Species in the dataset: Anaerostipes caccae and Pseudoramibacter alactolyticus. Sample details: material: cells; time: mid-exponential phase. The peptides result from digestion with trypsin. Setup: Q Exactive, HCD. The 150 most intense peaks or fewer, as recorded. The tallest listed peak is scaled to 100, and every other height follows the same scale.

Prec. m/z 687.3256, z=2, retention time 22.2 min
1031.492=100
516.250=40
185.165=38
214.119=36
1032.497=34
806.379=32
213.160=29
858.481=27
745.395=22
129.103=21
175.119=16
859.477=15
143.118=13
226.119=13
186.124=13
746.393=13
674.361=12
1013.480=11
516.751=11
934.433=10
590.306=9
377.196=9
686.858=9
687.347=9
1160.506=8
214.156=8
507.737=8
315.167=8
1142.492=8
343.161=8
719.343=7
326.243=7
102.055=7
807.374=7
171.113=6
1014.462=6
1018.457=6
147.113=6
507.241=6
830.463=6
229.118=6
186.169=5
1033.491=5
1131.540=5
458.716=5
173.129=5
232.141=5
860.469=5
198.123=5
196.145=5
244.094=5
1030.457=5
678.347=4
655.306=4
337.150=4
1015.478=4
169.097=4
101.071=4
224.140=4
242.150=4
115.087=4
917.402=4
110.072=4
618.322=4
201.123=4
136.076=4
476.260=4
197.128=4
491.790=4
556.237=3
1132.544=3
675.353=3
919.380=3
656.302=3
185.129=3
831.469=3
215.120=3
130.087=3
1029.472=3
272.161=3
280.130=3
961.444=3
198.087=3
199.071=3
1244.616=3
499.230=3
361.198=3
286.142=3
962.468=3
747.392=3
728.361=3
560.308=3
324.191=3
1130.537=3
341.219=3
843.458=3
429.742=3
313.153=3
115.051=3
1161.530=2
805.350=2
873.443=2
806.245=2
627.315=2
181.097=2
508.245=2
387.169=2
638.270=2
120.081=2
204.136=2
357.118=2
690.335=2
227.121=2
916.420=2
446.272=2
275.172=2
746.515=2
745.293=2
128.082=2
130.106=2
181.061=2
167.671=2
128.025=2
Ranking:
1) GGVEPQSENVW[Oxidation]R - leaning, 75%
Assigned peaks: y(1) 175.12 | y(2) 377.20 | y(3) 476.26 | y(4) 590.31 | y(5) 719.34 | y(6) 806.38 | y(7) 934.43 | y(8) 1031.49 | y(8)++ 516.25 | b(2) 115.05 | b(3) 214.12 | b(4) 343.16 | b(7) 655.31 | y(7)-H2O 916.42 | y(7)-NH3 917.40 | y(7)-H2O++ 458.72 | y(8)-H2O 1013.48 | y(8)-NH3 1014.46 | y(8)-H2O++ 507.24 | y(8)-NH3++ 507.74 | b(7)-NH3 638.27 | a(3) 186.12 | a(4) 315.17 | a(7) 627.32 | internal PQ-CO 198.12 | internal VE-CO 201.12 | internal PQ 226.12 | internal VE 229.12 | internal EN 244.09 | internal GVE 286.14 | internal PQS 313.15 | internal PQSEN 556.24 | imm. Q 101.07 | imm. E 102.06 | b(3) isotope 215.12 | internal PQ isotope 227.12 | y(8)++ isotope 516.75 | y(8) isotope 1032.50 | y(8) 2nd isotope 1033.49